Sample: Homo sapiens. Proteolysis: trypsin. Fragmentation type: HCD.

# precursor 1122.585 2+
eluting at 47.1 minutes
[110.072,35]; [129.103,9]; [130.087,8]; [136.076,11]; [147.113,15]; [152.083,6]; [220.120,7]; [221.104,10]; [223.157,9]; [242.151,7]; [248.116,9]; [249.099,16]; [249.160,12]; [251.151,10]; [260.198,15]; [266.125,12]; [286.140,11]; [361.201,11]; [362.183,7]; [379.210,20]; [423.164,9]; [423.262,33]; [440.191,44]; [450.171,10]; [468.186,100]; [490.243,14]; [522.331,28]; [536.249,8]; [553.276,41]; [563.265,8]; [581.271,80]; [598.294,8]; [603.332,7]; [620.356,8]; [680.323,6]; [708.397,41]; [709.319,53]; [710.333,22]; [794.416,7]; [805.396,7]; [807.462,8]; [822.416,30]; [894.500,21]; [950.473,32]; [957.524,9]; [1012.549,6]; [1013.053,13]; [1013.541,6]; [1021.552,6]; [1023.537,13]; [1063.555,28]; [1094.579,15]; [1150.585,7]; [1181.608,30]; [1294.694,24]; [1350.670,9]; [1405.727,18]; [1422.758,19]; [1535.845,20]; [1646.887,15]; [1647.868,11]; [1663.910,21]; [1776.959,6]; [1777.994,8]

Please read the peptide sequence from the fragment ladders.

Since the precursor at m/z 1122.585 has charge 2+, its neutral mass is 2243.155 Da.

y series, read from the C-terminus, starting from water plus a proton (19.018):
y1 147.113: +128.095 = K
y2 260.198: +113.085 = L/I
y3 423.262: +163.064 = Y
y4 522.331: +99.069 = V
y? 708.397: +186.066 = a gap that may be W, or A + D, or E + G (this step gives no order)
y? 807.462: +99.065 = V
y? 894.500: +87.038 = S
y? 1023.537: +129.037 = E
y? 1094.579: +71.042 = A
y? 1181.608: +87.029 = S
y? 1294.694: +113.086 = L/I
y? 1422.758: +128.064 = Q
y? 1535.845: +113.087 = L/I
y? 1663.910: +128.065 = Q
Taking the last y ion from MH+ leaves 580.25 = a gap that this step does not resolve

b ladder, starting at 1.007 for a proton, read from the N-terminus:
b? 468.186: +467.179 = a gap that this step does not resolve
b? 581.271: +113.085 = L/I
b? 822.416: +241.145 = a gap that may be L/I + Q (this step gives no order)
b? 950.473: +128.057 = Q
b? 1063.555: +113.082 = L/I
b? 1150.585: +87.030 = S
b? 1350.670: +200.085 = a gap that may be A + E (this step gives no order)

The steps fix <467.179>LQLQLSAESV<186.066>VYLK, where a mass stands for residues that they leave open. Read L as L or I.

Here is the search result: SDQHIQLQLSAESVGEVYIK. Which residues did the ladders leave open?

Gap 467.179 -> SDQH (467.176)
Gap 186.066 -> GE (186.064)
Its calculated mass is 2243.143 Da, and the precursor gives 2243.155.

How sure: confident, 99%
Peak labels: y1 147.113, y2 260.198, y3 423.262, y4 522.331, y6 708.397, y7 807.462, y8 894.500, y9 1023.537, y10 1094.579, y11 1181.608, y12 1294.694, y13 1422.758, y14 1535.845, y15 1663.910, y17(2+) 957.524, y18(2+) 1021.552, b4 468.186, b5 581.271, b7 822.416, b8 950.473, b9 1063.555, b10 1150.585, b12 1350.670, y1-H2O 129.103, y1-NH3 130.087, y13-NH3 1405.727, y15-NH3 1646.887, y18-H2O(2+) 1012.549, y18-NH3(2+) 1013.053, b4-H2O 450.171, b5-H2O 563.265, b7-NH3 805.396, a4 440.191, a5 553.276, a7 794.416, HI-CO internal 223.157, IQ internal 242.151, HI internal 251.151, QH internal 266.125, VGE internal 286.140, QHI internal 379.210, imm(H) 110.072, imm(Y) 136.076